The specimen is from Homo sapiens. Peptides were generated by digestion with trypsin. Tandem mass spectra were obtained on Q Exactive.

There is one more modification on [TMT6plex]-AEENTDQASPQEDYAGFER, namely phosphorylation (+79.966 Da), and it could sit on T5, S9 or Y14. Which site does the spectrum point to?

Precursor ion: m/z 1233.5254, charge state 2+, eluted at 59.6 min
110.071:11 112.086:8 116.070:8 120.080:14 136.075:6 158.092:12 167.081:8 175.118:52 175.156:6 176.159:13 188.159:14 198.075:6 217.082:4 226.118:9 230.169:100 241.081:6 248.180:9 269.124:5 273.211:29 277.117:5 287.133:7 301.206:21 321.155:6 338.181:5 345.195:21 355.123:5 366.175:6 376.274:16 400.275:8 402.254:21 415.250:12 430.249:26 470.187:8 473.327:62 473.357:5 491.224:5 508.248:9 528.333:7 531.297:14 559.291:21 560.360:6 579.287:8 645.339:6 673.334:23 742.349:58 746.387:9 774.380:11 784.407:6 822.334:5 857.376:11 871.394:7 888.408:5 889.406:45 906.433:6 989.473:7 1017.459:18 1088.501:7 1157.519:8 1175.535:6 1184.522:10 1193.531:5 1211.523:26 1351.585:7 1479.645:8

The site is S9, and the peptide is written [TMT6plex]-AEENTDQAS[Phospho]PQEDYAGFER. The signal assigned to b(5) at 774.380, b(6) at 889.406 and b(7) at 1017.459 is compatible with S9 and not with T5. S9 accounts for y(6) at 742.349, y(7) at 857.376 and y(10) at 1211.523, which Y14 cannot do.

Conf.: 0.90
Peak labels: 112.09 immonium R-NH3 | 120.08 immonium F | 136.08 immonium Y | 158.09 y(1)-NH3 | 175.12 y(1) | 217.08 int TD | 226.12 int PQ | 230.17 intact tag | 273.21 a(1) | 277.12 int FE | 287.13 y(2)-NH3 | 301.21 b(1) | 402.25 a(2) | 430.25 b(2) | 470.19 int PQED | 491.22 y(4)-NH3 | 508.25 y(4) | 531.30 a(3) | 559.29 b(3) | 579.29 y(5) | 645.34 a(4) | 673.33 b(4) | 742.35 y(6) | 746.39 a(5) | 774.38 b(5) | 857.38 y(7) | 871.39 b(6)-H2O | 889.41 b(6) | 989.47 a(7) | 1017.46 b(7) | 1088.50 b(8) | 1157.52 b(9)-H3PO4 | 1184.52 prec-H3PO4^2 | 1211.52 y(10) | 1351.59 y(12)-H3PO4 | 1479.65 y(13)-H3PO4